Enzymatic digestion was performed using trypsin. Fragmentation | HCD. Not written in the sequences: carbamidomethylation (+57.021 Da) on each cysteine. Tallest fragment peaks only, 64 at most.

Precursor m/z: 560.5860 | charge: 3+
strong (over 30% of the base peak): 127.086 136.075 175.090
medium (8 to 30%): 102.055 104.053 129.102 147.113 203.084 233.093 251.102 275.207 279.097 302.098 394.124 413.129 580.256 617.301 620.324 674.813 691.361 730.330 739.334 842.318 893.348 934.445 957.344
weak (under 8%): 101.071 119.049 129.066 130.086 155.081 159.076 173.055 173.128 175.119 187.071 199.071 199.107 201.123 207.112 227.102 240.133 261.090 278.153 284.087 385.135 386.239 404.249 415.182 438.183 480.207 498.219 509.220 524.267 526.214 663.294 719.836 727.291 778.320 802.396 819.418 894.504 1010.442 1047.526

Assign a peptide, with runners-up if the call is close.
AMEN(deam)GEIDQASEEKK
Certainty: high, 99%

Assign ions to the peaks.
147.113	y1
275.207	y2
404.249	y3
620.324	y5
691.361	y6
819.418	y7
934.445	y8
1047.526	y9
524.267	y9++
617.301	y11++
674.813	y12++
739.334	y13++
203.084	b2
129.102	y1-H2O
130.086	y1-NH3
386.239	y3-H2O
802.396	y7-NH3
730.330	y13-H2O++
175.090	a2
284.087	int EN(deam)G-H2O
302.098	int EN(deam)G
415.182	int N(deam)GEI
101.071	imm Q
102.055	imm E
104.053	imm M

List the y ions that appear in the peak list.
y1, y2, y3, y5, y6, y7, y8, y9, y11, y12 and y13.